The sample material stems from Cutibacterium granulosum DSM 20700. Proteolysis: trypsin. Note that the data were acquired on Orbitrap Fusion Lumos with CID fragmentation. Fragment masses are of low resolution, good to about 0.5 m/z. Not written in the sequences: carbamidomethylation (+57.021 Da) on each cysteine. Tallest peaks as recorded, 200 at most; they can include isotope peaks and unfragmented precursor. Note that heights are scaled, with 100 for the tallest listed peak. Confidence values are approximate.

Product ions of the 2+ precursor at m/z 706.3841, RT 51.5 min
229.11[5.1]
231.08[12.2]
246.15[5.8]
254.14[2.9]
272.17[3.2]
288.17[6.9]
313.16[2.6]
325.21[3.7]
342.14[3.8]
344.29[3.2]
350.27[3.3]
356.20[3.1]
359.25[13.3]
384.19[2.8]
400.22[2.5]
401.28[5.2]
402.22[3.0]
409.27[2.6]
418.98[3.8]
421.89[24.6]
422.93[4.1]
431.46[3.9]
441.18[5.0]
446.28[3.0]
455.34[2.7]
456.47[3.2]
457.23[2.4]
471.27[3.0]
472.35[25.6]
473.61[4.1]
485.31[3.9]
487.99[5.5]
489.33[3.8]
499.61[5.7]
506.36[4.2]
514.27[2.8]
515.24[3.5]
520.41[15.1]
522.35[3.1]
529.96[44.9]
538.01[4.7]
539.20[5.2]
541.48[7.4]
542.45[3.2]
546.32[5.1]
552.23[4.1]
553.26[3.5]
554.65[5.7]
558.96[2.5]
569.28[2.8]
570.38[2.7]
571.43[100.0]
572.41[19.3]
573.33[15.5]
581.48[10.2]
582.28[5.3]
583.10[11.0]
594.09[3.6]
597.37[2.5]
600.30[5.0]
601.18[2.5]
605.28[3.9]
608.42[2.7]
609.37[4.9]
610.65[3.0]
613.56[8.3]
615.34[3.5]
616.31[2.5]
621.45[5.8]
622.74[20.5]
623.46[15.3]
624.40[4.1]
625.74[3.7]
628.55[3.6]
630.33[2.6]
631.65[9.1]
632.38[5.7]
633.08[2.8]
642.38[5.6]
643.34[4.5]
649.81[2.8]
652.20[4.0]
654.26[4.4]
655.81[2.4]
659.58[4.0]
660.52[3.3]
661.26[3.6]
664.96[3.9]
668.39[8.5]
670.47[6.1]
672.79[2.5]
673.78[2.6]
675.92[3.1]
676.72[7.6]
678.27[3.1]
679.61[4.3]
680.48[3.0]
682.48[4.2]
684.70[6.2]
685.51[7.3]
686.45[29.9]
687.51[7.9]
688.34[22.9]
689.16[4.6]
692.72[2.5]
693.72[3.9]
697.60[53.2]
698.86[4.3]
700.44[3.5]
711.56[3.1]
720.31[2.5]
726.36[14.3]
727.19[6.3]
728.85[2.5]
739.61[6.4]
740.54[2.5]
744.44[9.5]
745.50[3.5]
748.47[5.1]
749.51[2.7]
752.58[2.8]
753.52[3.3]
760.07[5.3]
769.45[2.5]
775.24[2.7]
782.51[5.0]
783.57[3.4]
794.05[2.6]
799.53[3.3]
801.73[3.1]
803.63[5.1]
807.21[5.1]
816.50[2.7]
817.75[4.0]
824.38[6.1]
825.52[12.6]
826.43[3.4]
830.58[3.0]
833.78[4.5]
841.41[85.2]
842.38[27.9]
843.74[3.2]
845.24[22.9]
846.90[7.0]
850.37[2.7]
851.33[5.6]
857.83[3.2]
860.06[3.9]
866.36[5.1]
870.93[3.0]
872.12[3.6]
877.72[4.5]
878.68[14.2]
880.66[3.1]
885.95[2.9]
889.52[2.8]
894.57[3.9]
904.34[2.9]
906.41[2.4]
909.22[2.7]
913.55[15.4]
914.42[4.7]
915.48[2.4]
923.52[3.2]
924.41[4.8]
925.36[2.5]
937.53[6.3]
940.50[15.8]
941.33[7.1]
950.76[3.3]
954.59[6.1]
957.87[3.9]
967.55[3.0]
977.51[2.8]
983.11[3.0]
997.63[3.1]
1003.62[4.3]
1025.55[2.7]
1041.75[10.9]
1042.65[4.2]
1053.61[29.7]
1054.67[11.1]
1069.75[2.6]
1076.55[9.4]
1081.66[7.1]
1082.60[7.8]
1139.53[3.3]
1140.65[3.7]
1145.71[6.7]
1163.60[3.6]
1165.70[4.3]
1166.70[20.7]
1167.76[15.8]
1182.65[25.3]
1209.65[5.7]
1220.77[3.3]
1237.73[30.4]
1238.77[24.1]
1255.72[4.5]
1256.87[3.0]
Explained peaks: 246.15 [y2+ +AR], 359.25 [y3+ +L], 472.35 [y4+ +L], 571.43 [y5+ +V], 686.45 [y6+ +D], 421.89 [y7++ +R], 529.96 [y9++ +SE], 441.18 [b4+], 726.36 [b6+ +ER], 841.41 [b7+ +D], 940.50 [b8+ +V], 1053.61 [b9+ +L], 1166.70 [b10+ +L], 1237.73 [b11+ +A], 668.39 [y6-H2O+], 825.52 [y7-NH3+], 552.23 [b5-H2O+], 824.38 [b7-NH3+], 697.60 [precursor-H2O++], 572.41 [y5+ isotope], 687.51 [y6+ isotope], 727.19 [b6+ isotope], 826.43 [y7-NH3+ isotope], 842.38 [b7+ isotope], 941.33 [b8+ isotope], 1054.67 [b9+ isotope], 1167.76 [b10+ isotope], 1238.77 [b11+ isotope]
Call: [Gln->pyro-Glu]-QLESERDVLLAR
Confidence: secure
Other possibilities: none found
PTMs: cyclisation to pyroglutamate on the N-terminus
Elemental formula: C60H102N18O21
Explained intensity: 44%